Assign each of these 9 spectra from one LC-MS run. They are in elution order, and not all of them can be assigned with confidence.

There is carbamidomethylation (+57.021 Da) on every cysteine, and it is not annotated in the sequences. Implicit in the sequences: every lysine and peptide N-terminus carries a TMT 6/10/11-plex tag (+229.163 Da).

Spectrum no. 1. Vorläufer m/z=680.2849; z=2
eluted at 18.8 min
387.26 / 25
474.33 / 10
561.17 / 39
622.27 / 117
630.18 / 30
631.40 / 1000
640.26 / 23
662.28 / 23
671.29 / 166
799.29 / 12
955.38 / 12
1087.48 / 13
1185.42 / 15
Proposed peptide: DTDS[Phospho]TGSPDR
Reliability: fair, 70%
Also possible: DTDST[Phospho]GSPDR (speculative, 20%); DTDSTGS[Phospho]PDR (speculative, 5%)
Protein: SH3-containing GRB2-like protein 3-interacting protein 1 (Sgip1, Q8VD37) | Position in protein: 21-30 | Organism: Mus musculus | Precursor neutral mass: 1358.555 Da
Fragment matches under the best match: 387.26 (y3 +PDR); 474.33 (y4 +S); 799.29 (y7 +S[Phospho]TG); 561.17 (b3 +DTD); 1185.42 (b9); 630.18 (b4-H3PO4); 955.38 (b7-H2O); 1087.48 (b9-H3PO4); 631.40 (precursor-H3PO4²⁺); 671.29 (precursor-H2O²⁺)

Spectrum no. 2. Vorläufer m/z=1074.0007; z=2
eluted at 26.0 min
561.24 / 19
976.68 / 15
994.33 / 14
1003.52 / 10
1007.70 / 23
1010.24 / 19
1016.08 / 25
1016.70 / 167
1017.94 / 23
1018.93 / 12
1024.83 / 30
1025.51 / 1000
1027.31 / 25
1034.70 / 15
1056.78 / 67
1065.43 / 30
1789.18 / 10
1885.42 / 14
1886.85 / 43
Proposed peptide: RQSSGSTTNVAST[Phospho]PSDSR
Reliability: speculative, 30%
Also possible: RQSSGSTTNVAS[Phospho]TPSDSR (speculative, 10%); anything else (tentative, 60%)
Precursor neutral mass: 2145.987 Da
Fragment matches under the best match: 561.24 (y5); 1016.70 (b8-H2O)

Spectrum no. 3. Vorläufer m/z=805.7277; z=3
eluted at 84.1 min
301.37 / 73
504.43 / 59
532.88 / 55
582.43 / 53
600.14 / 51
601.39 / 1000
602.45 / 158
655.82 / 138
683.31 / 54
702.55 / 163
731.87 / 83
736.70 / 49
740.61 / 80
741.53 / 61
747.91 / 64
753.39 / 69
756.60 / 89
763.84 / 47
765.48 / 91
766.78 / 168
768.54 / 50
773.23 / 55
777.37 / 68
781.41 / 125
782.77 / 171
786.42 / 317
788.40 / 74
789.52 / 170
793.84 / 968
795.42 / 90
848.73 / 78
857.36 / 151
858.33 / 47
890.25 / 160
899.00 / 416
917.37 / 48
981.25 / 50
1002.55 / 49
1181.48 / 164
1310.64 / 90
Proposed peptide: AES[Phospho]PETSAVESTQSTPQK
Reliability: tentative, 50%
Also possible: AESPETS[Phospho]AVESTQSTPQK (speculative, 30%); AESPET[Phospho]SAVESTQSTPQK (speculative, 10%); anything else (speculative, 10%)
Protein: Sister chromatid cohesion protein PDS5 homolog B (Pds5b, Q4VA53) | Position in protein: 1354-1371 | Organism: Mus musculus | Precursor neutral mass: 2414.161 Da
Fragment matches under the best match: 504.43 (y2 +QK); 601.39 (y3 +P); 702.55 (y4 +T); 789.52 (y5 +S); 1181.48 (b9); 1310.64 (b10 +E); 655.82 (b10²⁺); 857.36 (b14²⁺); 582.43 (b9-H2O²⁺); 899.00 (b15-H2O²⁺); 795.42 (a5); 773.23 (precursor-H3PO4³⁺); 602.45 (y3 M+1)

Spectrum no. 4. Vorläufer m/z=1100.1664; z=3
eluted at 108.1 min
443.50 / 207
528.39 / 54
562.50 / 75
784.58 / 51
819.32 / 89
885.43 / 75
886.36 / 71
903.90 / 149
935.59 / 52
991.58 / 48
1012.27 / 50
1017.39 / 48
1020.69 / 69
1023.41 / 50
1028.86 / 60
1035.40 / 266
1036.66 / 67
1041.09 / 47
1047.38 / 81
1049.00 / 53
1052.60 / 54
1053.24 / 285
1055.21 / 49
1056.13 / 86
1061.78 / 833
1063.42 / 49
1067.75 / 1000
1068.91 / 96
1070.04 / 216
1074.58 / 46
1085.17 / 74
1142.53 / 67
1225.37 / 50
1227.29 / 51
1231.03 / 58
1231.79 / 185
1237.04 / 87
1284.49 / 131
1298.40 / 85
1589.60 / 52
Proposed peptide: NLAKPGVTS[Phospho]TSDS[Phospho]EDEDDQEGEK
Reliability: speculative, 15%
Also possible: NLAKPGVTSTS[Phospho]DS[Phospho]EDEDDQEGEK (speculative, 15%); NLAKPGVTS[Phospho]TS[Phospho]DSEDEDDQEGEK (speculative, 10%); NLAKPGVT[Phospho]STSDS[Phospho]EDEDDQEGEK (speculative, 10%); anything else (tentative, 50%)
Precursor neutral mass: 3297.477 Da
Fragment matches under the best match: 562.50 (y3 +GEK); 819.32 (y5 +QE); 1589.60 (y11); 528.39 (b3 +NLA); 885.43 (b4 +K); 443.50 (b4²⁺); 1012.27 (b15-H3PO4²⁺); 1231.79 (b18-H2O²⁺); 1067.75 (precursor-H3PO4³⁺)

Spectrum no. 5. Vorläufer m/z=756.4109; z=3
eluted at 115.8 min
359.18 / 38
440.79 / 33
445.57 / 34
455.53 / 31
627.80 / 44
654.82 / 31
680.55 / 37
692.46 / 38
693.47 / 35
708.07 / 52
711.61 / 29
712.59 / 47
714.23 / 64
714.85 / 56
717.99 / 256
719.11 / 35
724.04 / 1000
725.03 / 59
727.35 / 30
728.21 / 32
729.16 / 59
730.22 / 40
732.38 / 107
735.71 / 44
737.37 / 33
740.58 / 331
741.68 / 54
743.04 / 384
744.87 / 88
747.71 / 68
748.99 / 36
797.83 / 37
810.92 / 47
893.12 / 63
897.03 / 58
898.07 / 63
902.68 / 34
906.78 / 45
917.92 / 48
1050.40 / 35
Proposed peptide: KFSSPPPLAIGTSS[Phospho]PSR
Reliability: fair, 65%
Also possible: KFSSPPPLAIGTS[Phospho]SPSR (speculative, 10%); KFSSPPPLAIGT[Phospho]SSPSR (speculative, 10%); anything else (speculative, 15%)
Protein: Ras-specific guanine nucleotide-releasing factor 1 (Rasgrf1, P27671) | Position in protein: 724-740 | Organism: Mus musculus | Precursor neutral mass: 2266.211 Da
Fragment matches under the best match: 359.18 (y3 +PSR); 714.23 (y6 +TSS[Phospho]); 680.55 (y13²⁺); 692.46 (b9²⁺); 748.99 (b10²⁺ +I)

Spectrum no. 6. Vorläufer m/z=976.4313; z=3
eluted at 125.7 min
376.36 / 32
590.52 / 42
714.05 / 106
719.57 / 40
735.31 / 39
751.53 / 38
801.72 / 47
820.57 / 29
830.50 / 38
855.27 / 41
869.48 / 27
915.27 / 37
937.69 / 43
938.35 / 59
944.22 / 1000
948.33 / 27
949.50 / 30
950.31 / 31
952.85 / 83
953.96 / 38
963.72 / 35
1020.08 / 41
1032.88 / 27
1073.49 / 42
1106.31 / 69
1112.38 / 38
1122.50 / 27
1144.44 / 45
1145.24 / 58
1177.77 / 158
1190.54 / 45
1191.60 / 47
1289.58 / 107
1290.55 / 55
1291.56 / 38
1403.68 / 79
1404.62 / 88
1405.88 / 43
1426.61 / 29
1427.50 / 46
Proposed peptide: AELEEMEEVHPS[Phospho]DEEEEETK
Reliability: good, 90%
Also possible: AELEEMEEVHPSDEEEEET[Phospho]K (speculative, 5%)
Theoretical neutral mass: 2926.2721 Da | Error: +0.0 ppm | Protein: Microtubule-associated protein 1A (Map1a, Q9QYR6) | Position in protein: 656-675 | Organism: Mus musculus | Precursor neutral mass: 2926.272 Da | Stretches of unproven order: A1-E8, S12-D13, E17-T19
Fragment matches under the best match: 376.36 (y1 +K); 735.31 (y4 +EET); 1122.50 (y7 +EEE); 1404.62 (y9 +S[Phospho]D); 751.53 (y10²⁺ +P); 869.48 (y12²⁺ +VH); 1190.54 (b8); 1289.58 (b9 +V); 1426.61 (b10 +H); 714.05 (b10²⁺); 1403.68 (y10-H3PO4); 949.50 (y14-H3PO4²⁺); 1112.38 (b17-H3PO4²⁺); 944.22 (precursor-H3PO4³⁺); 1290.55 (b9 M+1)

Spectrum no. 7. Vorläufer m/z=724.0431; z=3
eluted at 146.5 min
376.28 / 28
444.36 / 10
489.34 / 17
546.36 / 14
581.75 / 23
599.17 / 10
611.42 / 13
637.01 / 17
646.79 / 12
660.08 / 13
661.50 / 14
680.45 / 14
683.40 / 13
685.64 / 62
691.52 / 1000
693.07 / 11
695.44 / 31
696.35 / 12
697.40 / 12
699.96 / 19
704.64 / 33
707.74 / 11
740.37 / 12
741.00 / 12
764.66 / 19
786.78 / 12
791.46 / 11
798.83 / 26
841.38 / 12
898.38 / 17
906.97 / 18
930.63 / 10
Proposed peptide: IQQLS[Phospho]EGSMFGHGLK
Reliability: good, 85%
Also possible: IQQLSEGS[Phospho]MFGHGLK (speculative, 15%)
Theoretical neutral mass: 2169.1059 Da | Error: +0.7 ppm | Protein: Transmembrane and coiled-coil domains protein 2 (Tmcc2, Q80W04) | Position in protein: 71-85 | Organism: Mus musculus | Precursor neutral mass: 2169.107 Da | Stretches of unproven order: I1-E6, G7-L14
Fragment matches under the best match: 376.28 (y1 +K); 581.75 (y9²⁺); 691.52 (precursor-H3PO4³⁺)

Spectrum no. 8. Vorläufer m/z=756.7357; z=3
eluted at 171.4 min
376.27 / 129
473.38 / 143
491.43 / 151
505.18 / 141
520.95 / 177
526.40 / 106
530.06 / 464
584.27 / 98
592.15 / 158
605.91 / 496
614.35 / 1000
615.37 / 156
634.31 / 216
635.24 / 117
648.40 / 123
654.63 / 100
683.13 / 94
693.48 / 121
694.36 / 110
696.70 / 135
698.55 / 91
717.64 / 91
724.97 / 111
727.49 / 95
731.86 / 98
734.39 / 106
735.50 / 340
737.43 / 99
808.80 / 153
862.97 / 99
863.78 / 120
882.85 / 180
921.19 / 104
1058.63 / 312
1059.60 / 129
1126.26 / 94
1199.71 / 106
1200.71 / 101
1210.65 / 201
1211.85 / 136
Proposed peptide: LS[Phospho]HSDTFIPLLTEEK
Reliability: tentative, 50%
Also possible: LSHS[Phospho]DTFIPLLTEEK (speculative, 30%); LSHSDT[Phospho]FIPLLTEEK (speculative, 15%)
Protein: Voltage-gated potassium channel regulatory subunit KCNF1 (Kcnf1, Q7TSH7) | Position in protein: 469-483 | Organism: Mus musculus | Precursor neutral mass: 2267.185 Da
Fragment matches under the best match: 376.27 (y1 +K); 505.18 (y2 +E); 634.31 (y3 +E); 735.50 (y4 +T); 1058.63 (y7 +PLL); 530.06 (y7²⁺); 734.39 (b4); 1210.65 (b8); 605.91 (b8²⁺); 654.63 (b9²⁺ +P); 882.85 (b13²⁺); 520.95 (y7-H2O²⁺); 635.24 (y3 M+1); 1059.60 (y7 M+1)

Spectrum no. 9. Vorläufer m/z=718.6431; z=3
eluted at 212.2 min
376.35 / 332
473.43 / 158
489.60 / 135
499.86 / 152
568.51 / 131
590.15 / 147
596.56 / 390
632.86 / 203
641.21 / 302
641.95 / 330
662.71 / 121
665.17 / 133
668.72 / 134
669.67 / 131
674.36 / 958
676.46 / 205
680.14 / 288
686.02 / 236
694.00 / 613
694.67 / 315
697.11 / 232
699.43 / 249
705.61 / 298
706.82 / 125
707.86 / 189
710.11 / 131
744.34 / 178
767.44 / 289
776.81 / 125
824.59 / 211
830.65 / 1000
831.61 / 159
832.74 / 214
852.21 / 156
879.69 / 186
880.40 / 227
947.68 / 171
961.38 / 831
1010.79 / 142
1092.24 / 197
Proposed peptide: ILDQMPAT[Phospho]PSS[Phospho]PMYVD
Reliability: tentative, 50%
Also possible: ILDQMPAT[Phospho]PS[Phospho]SPMYVD (speculative, 5%); anything else (tentative, 45%)
Precursor neutral mass: 2152.907 Da
Fragment matches under the best match: 699.43 (b4); 830.65 (b5 +M); 961.38 (b14²⁺); 590.15 (b9-H3PO4²⁺ or b8²⁺); 686.02 (precursor-H3PO4³⁺); 831.61 (b5 M+1)

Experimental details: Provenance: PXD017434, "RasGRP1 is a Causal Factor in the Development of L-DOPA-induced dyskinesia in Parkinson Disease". The sample was prepared from Mus musculus. The study asks how striatal RasGRP1 contributes to L-DOPA-induced dyskinesia in a 6-hydroxydopamine lesioned mouse model of Parkinson disease. Striatum from wild type and RasGRP1 knockout mice treated with L-DOPA was analysed by TMT-labelled phosphoproteomics, with both genotypes multiplexed in each plex. Conditions of this sample: material: striatum; treatment: L-DOPA; extract: phosphopeptide enrichment (Fe-NTA). Digestion of the proteins employed trypsin. The measurements used Orbitrap Fusion as the mass spectrometer and CID for fragmentation. Expect fragment mass errors of up to 0.5 m/z.